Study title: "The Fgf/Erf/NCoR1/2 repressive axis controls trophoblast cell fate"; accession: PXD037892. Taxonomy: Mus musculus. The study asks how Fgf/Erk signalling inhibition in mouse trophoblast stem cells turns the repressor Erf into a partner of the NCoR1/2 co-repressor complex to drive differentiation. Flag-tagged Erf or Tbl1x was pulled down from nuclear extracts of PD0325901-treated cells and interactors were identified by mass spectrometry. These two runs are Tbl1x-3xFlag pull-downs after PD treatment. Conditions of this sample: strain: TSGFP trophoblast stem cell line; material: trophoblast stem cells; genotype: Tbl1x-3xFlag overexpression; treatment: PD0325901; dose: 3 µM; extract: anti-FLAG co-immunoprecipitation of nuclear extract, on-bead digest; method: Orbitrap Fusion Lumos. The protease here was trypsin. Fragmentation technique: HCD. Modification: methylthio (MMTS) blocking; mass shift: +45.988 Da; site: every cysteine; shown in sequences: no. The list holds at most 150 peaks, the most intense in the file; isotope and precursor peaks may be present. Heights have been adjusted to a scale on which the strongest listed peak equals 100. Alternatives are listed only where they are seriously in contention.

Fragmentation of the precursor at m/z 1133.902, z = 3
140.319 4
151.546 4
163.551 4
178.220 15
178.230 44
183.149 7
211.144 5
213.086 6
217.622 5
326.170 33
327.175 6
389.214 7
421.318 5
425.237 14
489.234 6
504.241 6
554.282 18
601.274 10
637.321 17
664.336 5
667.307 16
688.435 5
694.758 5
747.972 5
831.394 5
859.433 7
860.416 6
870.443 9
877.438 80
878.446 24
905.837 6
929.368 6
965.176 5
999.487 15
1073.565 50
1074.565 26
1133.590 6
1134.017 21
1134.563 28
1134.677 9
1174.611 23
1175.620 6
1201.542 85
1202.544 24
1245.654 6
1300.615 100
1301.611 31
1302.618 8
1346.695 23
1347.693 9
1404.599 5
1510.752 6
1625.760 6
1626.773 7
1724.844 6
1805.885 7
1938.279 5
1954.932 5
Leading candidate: RQQENTIESDVPIDVETVTATPVPLYDNQK
Reliability: high
Mods: none | Formula: C146H235N39O54 | Calculated mass: 3398.6842 Da | Protein: KAT8 regulatory NSL complex subunit 3 (Kansl3, A2RSY1) | Organism: Mus musculus
Interpreted peaks:
y3 389.214
y4 504.241
y5 667.307
y7 877.438
y9 1073.565
y10 1174.611
y11 1245.654
y12 1346.695
b7 870.443
b8 999.487
b10 1201.542
b10^2 601.274
b11 1300.615
b13 1510.752
b14 1625.760
b15 1724.844
b17 1954.932
y7-H2O 859.433
y7-NH3 860.416
int. PI-CO 183.149
int. PI 211.144
int. PID 326.170
int. DVPI 425.237
int. PLYD 489.234
int. PIDVE 554.282
int. PID+i 327.175
y7+i 878.446
y9+i 1074.565
y10+i 1175.620
b10+i 1202.544
b11+i 1301.611
b11+2i 1302.618
y12+i 1347.693
b14+i 1626.773